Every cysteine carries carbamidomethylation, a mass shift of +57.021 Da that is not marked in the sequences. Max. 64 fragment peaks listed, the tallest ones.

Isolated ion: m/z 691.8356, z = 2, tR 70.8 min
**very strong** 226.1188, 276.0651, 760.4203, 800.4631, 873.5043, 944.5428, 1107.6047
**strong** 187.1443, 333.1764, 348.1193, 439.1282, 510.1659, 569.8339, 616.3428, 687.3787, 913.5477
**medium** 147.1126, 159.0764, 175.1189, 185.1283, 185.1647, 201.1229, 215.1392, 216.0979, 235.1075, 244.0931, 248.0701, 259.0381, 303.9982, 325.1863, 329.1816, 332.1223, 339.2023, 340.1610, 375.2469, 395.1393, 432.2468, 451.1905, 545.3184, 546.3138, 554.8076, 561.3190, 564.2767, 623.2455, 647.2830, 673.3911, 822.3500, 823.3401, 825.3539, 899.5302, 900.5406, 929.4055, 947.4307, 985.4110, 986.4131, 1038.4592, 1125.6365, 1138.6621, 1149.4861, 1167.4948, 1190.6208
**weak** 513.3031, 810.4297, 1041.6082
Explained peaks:
147.1126 y1
185.1283 int. AL
201.1229 int. LS
216.0979 int. SQ
235.1075 int. YA
248.0701 a2
276.0651 b2
329.1816 int. LSQ
333.1764 y3
395.1393 int. CYA
432.2468 y4
439.1282 b3
510.1659 b4
623.2455 b5
673.3911 y6
760.4203 y7
873.5043 y8
944.5428 y9
1107.6047 y10
Putative peptide: DCYALSQLVGEK (very high)
Theoretical neutral mass: 1381.6548 Da; Error: +1.4 ppm; Share of listed intensity explained: 49%; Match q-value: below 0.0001; Stretches of unproven order: D1-C2, Q7-L8, G10-E11
Looks chimeric with: LTDQVM(ox)QNPQVLAALQER, 3+, precursor 690.69. Ions: y1 175.1189, b2 215.1392, y5 616.3428, y6 687.3787, y7 800.4631, y8 899.5302

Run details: The origin of the sample is Bos taurus. Sample conditions: material: testes parenchyma. Proteolytic enzyme: trypsin. Setup: Q Exactive, HCD.